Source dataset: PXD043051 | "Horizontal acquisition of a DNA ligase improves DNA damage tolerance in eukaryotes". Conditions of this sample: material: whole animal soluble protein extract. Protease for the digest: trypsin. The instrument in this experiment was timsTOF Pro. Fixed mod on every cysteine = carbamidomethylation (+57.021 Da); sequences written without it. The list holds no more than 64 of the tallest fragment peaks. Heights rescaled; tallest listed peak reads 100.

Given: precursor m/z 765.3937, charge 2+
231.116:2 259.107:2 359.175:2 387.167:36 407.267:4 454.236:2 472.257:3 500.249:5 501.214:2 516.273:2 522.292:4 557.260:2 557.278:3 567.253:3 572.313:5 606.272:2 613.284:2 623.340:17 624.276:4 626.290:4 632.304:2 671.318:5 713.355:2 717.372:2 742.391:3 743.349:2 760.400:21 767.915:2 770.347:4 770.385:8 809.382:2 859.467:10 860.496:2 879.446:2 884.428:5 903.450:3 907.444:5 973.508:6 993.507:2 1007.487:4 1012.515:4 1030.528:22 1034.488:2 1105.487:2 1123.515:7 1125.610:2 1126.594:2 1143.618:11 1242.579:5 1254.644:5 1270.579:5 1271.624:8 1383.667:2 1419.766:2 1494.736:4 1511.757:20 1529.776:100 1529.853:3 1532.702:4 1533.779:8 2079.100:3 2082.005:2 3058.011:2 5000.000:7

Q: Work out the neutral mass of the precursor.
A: 1528.773 Da; that is (m/z − 1.00728) times 2.

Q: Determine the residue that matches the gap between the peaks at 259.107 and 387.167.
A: That is a gap of 128.060, so it matches glutamine (Q) (residue mass 128.059).

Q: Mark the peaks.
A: y3 +FIK (407.267) | y4 +D (522.292) | y5 +T (623.340) | y6 +H (760.400) | y7 +V (859.467) | y8 +N (973.508) | y9 +G (1030.528) | y10 +L (1143.618) | y10^2 (572.313) | b2 +[Gln->pyro-Glu]-QF (259.107) | b3 +Q (387.167) | b4 +L (500.249) | b5 +G (557.278) | b6 +N (671.318) | b7 +V (770.385) | b8 +H (907.444) | b10 +TD (1123.515) | b11 +F (1270.579) | b12 +I (1383.667) | y6-H2O (742.391) | y9-H2O (1012.515) | y10-H2O (1125.610) | y10-NH3 (1126.594) | y11-NH3 (1254.644) | a2 (231.116) | a3 (359.175) | a4 (472.257) | a8 (879.446) | prec (1529.776)

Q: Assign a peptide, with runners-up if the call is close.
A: [Gln->pyro-Glu]-QFQLGNVHTDFIK
Reliability: 99%

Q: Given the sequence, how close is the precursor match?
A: Calculated m/z 765.3910 implies an error of +3.5 ppm.

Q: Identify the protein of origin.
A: Methylcrotonoyl-CoA carboxylase subunit alpha, mitochondrial (EDS130_LOCUS8277, A0A815J0R7, Adineta ricciae), residues 434 to 446 (other genes whose proteins hold it: 5).

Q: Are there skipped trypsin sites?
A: Zero.

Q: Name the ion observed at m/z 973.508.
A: m/z 973.508 represents y8, namely the last 8 residues (NVHTDFIK), charge 1+.